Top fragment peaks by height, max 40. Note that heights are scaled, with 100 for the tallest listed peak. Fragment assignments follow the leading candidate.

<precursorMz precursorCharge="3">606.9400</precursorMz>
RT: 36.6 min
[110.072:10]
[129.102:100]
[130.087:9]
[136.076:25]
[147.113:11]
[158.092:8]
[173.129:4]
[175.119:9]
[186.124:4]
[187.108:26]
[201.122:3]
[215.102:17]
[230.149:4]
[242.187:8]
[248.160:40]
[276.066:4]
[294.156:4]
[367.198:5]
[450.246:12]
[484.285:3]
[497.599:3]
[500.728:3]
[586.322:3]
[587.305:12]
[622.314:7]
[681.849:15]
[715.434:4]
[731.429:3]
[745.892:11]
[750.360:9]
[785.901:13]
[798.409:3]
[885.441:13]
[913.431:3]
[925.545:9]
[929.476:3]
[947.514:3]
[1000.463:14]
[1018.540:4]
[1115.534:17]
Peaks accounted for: 175.119 (y1 +R), 450.246 (y3 +FQ), 587.305 (y4 +H), 294.156 (y4++), 913.431 (y6 +YY), 1000.463 (y7 +S), 158.092 (a2), 110.072 (imm. H), 136.076 (imm. Y)
Match: NAKDC[+57.0215]MVSYYHFQR
How sure: 90%
Modified residues: carbamidomethylation on C5
Elemental formula: C79H115N23O23S2
Monoisotopic mass: 1817.7978 Da
Explained intensity: 21%
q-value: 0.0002
Protein match: Sulfotransferase 1C2 (SULT1C2, O00338)
Protein positions: 132-145
Species: Homo sapiens
Precursor neutral mass: 1817.798 Da

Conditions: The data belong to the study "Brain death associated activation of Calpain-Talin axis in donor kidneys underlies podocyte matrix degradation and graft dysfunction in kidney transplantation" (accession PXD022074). Sample origin: Homo sapiens. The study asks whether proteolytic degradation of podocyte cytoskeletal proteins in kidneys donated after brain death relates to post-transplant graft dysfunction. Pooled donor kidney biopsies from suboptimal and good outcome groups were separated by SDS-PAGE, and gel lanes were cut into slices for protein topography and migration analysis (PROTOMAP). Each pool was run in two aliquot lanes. Recorded for this sample: run type: fraction series; material: kidney cortex biopsy, pooled; fraction: gel slice 17. Cleavage enzyme: trypsin. Note that the instrument was Q Exactive HF.